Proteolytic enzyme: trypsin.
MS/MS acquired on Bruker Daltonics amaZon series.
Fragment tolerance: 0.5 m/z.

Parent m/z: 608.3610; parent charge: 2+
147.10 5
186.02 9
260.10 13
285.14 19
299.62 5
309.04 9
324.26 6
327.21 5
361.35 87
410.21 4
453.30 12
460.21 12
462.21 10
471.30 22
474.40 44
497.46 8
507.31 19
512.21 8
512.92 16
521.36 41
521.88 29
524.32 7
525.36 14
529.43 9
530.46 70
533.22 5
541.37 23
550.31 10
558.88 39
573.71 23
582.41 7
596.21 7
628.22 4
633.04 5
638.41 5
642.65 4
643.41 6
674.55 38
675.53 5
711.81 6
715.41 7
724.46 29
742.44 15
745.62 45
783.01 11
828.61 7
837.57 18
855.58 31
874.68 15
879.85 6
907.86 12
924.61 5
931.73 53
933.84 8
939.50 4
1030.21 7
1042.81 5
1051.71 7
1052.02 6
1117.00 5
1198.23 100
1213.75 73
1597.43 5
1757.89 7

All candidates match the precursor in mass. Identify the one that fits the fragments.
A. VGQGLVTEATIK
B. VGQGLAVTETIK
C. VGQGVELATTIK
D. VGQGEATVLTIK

The answer is D, VGQGEATVLTIK. b and y ion matches: 10 for A, 10 for B, 12 for C and 17 for D.

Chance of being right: 0.99
Interpreted peaks: [(147.10, "y1"), (260.10, "y2"), (361.35, "y3"), (474.40, "y4"), (674.55, "y6"), (745.62, "y7"), (874.68, "y8"), (931.73, "y9"), (530.46, "y10 2+"), (558.88, "y11 2+"), (285.14, "b3"), (471.30, "b5"), (643.41, "b7"), (742.44, "b8"), (855.58, "b9"), (1042.81, "y10-NH3"), (521.36, "y10-H2O 2+"), (324.26, "b4-H2O"), (453.30, "b5-H2O"), (524.32, "b6-H2O"), (525.36, "b6-NH3"), (724.46, "b8-H2O"), (837.57, "b9-H2O"), (939.50, "b10-NH3"), (1051.71, "b11-H2O"), (675.53, "y6 isotope")]